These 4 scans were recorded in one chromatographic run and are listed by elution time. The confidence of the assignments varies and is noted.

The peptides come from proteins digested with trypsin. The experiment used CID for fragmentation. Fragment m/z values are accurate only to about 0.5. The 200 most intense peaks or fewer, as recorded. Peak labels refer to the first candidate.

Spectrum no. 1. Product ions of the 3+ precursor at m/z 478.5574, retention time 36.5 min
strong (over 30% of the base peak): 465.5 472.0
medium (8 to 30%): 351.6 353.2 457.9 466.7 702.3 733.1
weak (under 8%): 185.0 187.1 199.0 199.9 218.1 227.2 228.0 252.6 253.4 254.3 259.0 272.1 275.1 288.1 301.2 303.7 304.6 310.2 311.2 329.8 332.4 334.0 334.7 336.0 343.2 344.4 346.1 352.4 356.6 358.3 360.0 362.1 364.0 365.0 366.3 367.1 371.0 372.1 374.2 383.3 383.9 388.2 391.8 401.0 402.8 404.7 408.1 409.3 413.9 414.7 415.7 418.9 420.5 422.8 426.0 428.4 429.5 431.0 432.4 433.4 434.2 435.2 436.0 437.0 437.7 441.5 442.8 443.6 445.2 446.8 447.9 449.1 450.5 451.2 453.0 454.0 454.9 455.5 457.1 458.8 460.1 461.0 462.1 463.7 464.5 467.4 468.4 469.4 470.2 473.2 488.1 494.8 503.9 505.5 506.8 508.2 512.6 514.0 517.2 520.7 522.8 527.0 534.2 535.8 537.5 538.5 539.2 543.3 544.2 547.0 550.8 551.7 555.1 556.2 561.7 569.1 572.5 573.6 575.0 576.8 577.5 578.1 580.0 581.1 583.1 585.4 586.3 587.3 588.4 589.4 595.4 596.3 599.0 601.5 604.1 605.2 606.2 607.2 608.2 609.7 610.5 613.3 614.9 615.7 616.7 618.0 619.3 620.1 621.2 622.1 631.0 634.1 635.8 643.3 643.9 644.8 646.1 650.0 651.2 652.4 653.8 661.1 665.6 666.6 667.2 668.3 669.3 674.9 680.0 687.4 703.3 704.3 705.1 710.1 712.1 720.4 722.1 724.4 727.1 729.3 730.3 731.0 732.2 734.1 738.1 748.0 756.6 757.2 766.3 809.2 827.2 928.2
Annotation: none
Best candidate: unassigned

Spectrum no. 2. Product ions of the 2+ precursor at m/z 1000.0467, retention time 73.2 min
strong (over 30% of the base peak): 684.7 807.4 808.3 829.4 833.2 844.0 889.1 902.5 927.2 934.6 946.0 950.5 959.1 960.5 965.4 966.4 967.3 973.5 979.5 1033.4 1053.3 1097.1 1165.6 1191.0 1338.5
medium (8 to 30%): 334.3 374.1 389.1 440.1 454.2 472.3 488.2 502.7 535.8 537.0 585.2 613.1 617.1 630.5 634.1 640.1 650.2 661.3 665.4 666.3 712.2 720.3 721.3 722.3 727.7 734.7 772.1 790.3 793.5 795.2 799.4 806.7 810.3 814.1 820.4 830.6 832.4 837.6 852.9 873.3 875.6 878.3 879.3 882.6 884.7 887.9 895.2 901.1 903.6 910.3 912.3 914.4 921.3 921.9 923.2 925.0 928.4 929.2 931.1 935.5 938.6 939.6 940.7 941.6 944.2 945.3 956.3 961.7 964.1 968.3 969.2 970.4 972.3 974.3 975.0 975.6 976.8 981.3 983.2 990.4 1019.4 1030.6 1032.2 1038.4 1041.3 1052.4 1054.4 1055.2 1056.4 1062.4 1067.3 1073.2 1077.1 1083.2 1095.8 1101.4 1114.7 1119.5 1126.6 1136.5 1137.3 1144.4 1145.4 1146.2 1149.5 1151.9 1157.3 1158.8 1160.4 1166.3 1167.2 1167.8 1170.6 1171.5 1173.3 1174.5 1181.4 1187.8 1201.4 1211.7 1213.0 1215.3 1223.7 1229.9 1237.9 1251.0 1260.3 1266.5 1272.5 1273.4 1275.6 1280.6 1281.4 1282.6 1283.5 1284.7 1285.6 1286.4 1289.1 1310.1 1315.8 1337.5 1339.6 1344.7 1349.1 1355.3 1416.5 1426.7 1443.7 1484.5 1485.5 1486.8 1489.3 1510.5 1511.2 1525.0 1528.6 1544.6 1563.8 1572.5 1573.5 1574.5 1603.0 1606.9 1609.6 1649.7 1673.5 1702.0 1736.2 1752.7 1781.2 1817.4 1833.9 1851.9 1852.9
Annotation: none
Best candidate: unassigned

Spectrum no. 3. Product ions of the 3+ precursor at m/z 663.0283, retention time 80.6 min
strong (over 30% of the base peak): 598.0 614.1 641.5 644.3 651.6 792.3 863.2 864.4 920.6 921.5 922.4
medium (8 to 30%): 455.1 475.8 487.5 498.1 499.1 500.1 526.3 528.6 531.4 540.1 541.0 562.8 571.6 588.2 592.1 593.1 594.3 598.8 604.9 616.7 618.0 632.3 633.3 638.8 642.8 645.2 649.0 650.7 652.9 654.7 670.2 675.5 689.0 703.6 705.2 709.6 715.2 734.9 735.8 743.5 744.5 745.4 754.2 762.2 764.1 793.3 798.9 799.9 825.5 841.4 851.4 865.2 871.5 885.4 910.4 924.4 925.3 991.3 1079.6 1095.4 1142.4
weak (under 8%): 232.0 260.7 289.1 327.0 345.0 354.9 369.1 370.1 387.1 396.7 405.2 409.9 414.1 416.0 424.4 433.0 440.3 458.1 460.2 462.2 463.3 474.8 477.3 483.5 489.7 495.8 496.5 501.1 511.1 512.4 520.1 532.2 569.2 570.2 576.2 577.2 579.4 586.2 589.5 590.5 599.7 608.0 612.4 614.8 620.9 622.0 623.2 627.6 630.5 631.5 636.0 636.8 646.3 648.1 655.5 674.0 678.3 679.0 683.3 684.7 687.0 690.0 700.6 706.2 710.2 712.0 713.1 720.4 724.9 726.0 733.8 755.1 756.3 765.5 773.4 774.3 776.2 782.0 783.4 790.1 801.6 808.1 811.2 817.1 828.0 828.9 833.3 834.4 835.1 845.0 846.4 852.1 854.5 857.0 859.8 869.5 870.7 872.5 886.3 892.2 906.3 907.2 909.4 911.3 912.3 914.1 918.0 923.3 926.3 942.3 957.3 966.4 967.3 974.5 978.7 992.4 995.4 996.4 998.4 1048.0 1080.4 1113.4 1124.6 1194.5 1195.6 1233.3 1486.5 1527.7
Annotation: 592.1 (y5) | 705.2 (y6 +L) | 792.3 (y7 +S) | 863.2 (y8 +A) | 991.3 (y9 +Q) | 588.2 (y11^2+ +IA) | 616.7 (y12^2+ +G) | 754.2 (b8) | 811.2 (b9 +G) | 924.4 (b10 +I) | 995.4 (b11 +A) | 498.1 (b11^2+) | 1194.5 (b13 +QA) | 598.0 (b13^2+) | 641.5 (b14^2+ +S) | 920.6 (b19^2+) | 632.3 (b14-H2O^2+) | 593.1 (y5 M+1) | 706.2 (y6 M+1) | 755.1 (b8 M+1) | 992.4 (y9 M+1)
Best candidate: IGIASQALGIAQASLDC[Carbamidomethyl]AVK isolated at M+1, 90%

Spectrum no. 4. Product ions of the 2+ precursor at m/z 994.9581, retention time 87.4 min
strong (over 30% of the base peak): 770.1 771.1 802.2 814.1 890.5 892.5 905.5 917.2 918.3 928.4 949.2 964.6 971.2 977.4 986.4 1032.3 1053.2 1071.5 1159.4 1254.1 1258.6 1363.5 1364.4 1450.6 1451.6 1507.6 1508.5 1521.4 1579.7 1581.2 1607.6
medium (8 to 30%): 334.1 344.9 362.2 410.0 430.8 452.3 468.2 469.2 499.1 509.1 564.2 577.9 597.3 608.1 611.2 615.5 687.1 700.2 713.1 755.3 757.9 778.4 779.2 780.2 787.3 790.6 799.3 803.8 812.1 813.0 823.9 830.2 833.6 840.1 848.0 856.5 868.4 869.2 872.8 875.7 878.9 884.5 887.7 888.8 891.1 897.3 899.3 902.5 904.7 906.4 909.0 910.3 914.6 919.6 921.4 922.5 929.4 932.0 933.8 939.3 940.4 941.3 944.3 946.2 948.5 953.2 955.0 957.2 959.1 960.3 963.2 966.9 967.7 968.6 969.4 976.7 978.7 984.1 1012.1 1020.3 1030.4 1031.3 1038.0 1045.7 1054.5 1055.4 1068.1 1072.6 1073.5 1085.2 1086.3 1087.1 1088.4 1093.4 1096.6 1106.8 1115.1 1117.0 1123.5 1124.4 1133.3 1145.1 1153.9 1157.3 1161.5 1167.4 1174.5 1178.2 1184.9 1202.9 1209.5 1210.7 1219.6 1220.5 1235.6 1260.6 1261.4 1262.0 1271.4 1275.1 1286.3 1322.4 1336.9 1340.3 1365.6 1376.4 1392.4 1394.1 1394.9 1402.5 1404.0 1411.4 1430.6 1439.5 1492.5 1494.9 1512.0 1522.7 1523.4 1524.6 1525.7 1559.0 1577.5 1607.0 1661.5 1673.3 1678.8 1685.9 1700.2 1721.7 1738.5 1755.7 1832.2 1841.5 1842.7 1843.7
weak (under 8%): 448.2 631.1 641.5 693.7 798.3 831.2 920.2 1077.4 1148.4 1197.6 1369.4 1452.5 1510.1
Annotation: 468.2 (y4) | 770.1 (y7 +CAQ) | 917.2 (y8 +F) | 1030.4 (y9 +L) | 1159.4 (y10 +E) | 1363.5 (y12 +GF) | 1492.5 (y13 +E) | 1579.7 (y14 +S) | 1678.8 (y15 +V) | 410.0 (b3 +YFV) | 830.2 (b7) | 959.1 (b8 +E) | 1322.4 (b11 +LFC) | 1521.4 (b13 +AQ) | 1755.7 (b15 +SF) | 608.1 (b5-H2O) | 941.3 (b8-H2O) | 831.2 (b7 M+1) | 1031.3 (y9 M+1) | 1364.4 (y12 M+1)
Best candidate: YFVSEGFELFCAQSFSK, 99%